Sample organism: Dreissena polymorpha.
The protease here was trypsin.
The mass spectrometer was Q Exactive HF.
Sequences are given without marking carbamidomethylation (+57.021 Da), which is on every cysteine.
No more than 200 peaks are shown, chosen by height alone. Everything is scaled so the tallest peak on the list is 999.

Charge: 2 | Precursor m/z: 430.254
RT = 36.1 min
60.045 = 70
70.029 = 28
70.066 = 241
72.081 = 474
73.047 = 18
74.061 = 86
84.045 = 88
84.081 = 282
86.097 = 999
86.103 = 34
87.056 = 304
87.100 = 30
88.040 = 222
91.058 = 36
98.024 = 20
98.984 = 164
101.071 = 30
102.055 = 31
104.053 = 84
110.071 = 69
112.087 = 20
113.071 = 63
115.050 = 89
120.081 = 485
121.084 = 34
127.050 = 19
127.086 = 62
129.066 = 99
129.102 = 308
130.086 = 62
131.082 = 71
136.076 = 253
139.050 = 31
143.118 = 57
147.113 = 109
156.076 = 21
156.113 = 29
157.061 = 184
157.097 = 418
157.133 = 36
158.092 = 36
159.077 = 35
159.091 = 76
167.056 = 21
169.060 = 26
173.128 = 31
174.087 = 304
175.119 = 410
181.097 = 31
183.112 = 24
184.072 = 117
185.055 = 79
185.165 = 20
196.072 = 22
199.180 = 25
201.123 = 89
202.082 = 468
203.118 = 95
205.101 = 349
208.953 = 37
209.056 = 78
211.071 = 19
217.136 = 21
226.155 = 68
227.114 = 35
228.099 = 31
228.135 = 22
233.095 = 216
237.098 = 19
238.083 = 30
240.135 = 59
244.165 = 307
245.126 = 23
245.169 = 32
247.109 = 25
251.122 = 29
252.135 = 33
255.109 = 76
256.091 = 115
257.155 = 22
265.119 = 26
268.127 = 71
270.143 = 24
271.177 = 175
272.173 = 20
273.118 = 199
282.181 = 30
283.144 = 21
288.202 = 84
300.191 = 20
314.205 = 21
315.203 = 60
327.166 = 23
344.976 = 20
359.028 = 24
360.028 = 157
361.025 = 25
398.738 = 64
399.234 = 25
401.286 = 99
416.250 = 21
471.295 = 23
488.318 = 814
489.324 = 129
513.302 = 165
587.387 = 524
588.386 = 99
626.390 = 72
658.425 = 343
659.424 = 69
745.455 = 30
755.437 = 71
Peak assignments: y1 +R at 175.119, y2 +I at 288.202, y3 +I at 401.286, y4 +S at 488.318, y5 +V at 587.387, y6 +A at 658.425, y7 +S at 745.455, b2 +NS at 202.082, b3 +A at 273.118, y1-NH3 at 158.092, y2-NH3 at 271.177, y4-NH3 at 471.295, b2-H2O at 184.072, b2-NH3 at 185.055, b3-H2O at 255.109, b3-NH3 at 256.091, a1 at 87.056, a2 at 174.087, a3 at 245.126, internal-SA-CO at 131.082, internal-SA at 159.077, internal-SI-CO at 173.128, internal-SI-H2O at 183.112, internal-SI at 201.123, internal-VSI-H2O at 282.181, internal-VSI at 300.191, internal-SII at 314.205, Imm-S at 60.045, Imm-V at 72.081, Imm-L/I at 86.097, Imm-R-NH3 at 112.087, Imm-L/I isotope at 87.100, y4 isotope at 489.324, y5 isotope at 588.386, y6 isotope at 659.424
Sequence: NSAVSIIR
Match probability: 99%
Alternatives: -
Chemical formula: C36H66N12O12
Calculated monoisotopic mass: 858.4923 Da
Explained intensity: 50%
Cleavages seen: 7 of 7
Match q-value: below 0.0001
Protein: Transglutaminase-like domain-containing protein (DPMN_180250, A0A9D4EDV7)
Measured neutral mass: 858.493 Da
Order not fixed by the main ion series: none
Likely interfering peptide: TMLPTAPK (2+, m/z 429.74): y1 at 147.113, b2 at 233.095, y2 at 244.165, y3 at 315.203, y4 at 416.250, y5 at 513.302, y6 at 626.390